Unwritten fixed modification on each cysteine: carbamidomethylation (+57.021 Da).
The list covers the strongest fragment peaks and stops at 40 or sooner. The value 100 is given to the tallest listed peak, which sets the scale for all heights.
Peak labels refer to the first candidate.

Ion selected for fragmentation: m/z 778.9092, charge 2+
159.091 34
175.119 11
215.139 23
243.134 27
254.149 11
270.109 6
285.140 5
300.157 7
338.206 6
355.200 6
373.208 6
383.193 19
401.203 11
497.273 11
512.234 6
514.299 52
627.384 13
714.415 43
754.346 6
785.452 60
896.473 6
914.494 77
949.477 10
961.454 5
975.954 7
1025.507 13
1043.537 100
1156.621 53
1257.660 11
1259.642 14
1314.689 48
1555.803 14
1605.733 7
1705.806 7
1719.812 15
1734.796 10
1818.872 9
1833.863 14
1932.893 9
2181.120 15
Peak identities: {"y1": 175.119, "a2": 215.139, "b2": 243.134, "b3": 300.157, "a4": 373.208, "b4-18": 383.193, "b4": 401.203, "y4-17": 497.273, "y4": 514.299, "y5": 627.384, "y6": 714.415, "y7": 785.452, "y8": 914.494, "b10-18": 1025.507, "y10": 1156.621, "y11": 1257.660, "y12": 1314.689}
Best match: LEGTLEEASLPLER
Confidence: 99%
Modifications: none
Elemental formula: C67H113N17O25
Monoisotopic mass: 1555.8094 Da
Precursor error: -3.5 ppm
Share of listed intensity explained: 60%
Backbone bonds with an ion: 9 of 13
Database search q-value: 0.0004
Measured neutral mass: 1555.804 Da
Residues the ladder does not order: L1-E2, L5-E6, P11-E13

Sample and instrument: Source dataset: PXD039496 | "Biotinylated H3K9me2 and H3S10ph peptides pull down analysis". The analysed material came from Mus musculus. Conditions of this sample: strain: EGFP-SSC cell line; material: spermatogonial stem cell lysate; treatment: H3K9me2 peptide bait; time: 48 h differentiation co-culture; extract: biotin-streptavidin peptide pull-down, on-bead digest. Digested with trypsin. Instrument = Orbitrap Fusion Lumos. Fragments with a clear isotope pattern were recalculated as singly charged ions.